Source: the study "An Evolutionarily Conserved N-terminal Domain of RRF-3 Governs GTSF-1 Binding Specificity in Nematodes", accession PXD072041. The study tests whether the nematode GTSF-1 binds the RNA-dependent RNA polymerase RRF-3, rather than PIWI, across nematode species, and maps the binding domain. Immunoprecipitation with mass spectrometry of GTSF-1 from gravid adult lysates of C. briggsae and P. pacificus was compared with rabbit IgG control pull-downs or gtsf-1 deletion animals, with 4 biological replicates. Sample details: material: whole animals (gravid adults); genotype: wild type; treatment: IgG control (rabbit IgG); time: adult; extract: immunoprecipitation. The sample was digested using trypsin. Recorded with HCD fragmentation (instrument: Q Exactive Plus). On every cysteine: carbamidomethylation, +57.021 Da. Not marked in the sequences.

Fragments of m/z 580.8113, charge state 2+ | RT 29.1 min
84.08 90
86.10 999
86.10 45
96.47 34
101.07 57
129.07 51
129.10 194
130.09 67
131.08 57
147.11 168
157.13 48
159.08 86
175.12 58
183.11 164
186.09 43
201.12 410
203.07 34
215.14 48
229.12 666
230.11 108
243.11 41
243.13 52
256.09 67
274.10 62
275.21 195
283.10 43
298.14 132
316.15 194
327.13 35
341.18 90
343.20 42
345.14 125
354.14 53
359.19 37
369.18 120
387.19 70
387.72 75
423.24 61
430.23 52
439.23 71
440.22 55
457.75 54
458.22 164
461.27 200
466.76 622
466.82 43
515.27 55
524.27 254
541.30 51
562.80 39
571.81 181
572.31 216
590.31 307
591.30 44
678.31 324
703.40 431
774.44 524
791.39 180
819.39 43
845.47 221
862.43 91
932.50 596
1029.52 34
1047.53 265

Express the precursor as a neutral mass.
A neutral mass of 1159.608 Da follows from (m/z − 1.00728) × 2.

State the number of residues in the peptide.
The peptide has 11 residues.

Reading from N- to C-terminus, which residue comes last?
Lysine, symbol K.

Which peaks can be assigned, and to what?
| m/z | ion |
|---|---|
| 147.11 | y1 +K |
| 275.21 | y2 +K |
| 461.27 | y4 +GE |
| 590.31 | y5 +E |
| 703.40 | y6 +I |
| 774.44 | y7 +A |
| 387.72 | y7 2+ |
| 845.47 | y8 +A |
| 423.24 | y8 2+ |
| 932.50 | y9 +S |
| 466.76 | y9 2+ |
| 1047.53 | y10 +D |
| 524.27 | y10 2+ |
| 229.12 | b2 +LD |
| 316.15 | b3 +S |
| 387.19 | b4 +A |
| 458.22 | b5 +A |
| 129.10 | y1-H2O |
| 130.09 | y1-NH3 |
| 343.20 | y6-H2O 2+ |
| 457.75 | y9-H2O 2+ |
| 1029.52 | y10-H2O |
| 515.27 | y10-H2O 2+ |
| 298.14 | b3-H2O |
| 369.18 | b4-H2O |
| 440.22 | b5-H2O |
| 201.12 | a2 |
| 359.19 | a4 |
| 430.23 | a5 |
| 571.81 | precursor-H2O 2+ |
| 131.08 | SA-CO internal |
| 159.08 | SA internal |
| 203.07 | DS internal |
| 215.14 | IE-CO internal |
| 230.11 | SAA internal |
| 243.13 | IE internal |
| 256.09 | DSA-H2O internal |
| 274.10 | DSA internal |
| 345.14 | DSAA internal |
| 84.08 | imm K-NH3 |
| 86.10 | imm L/I |
| 572.31 | precursor-H2O 2+ isotope |

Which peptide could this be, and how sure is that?
LDSAAIEGEKK
Confidence: 0.99

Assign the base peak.
The ion observed at m/z 86.10 is imm L/I. It represents the immonium ion of leucine or isoleucine.

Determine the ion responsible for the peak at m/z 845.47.
Peak at m/z 845.47, assigned y8: the last 8 residues (AAIEGEKK), charge 1+.

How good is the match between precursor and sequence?
theoretical_mz=580.8115; error=-0.4 ppm.

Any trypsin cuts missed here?
Uncut after K10; total 1.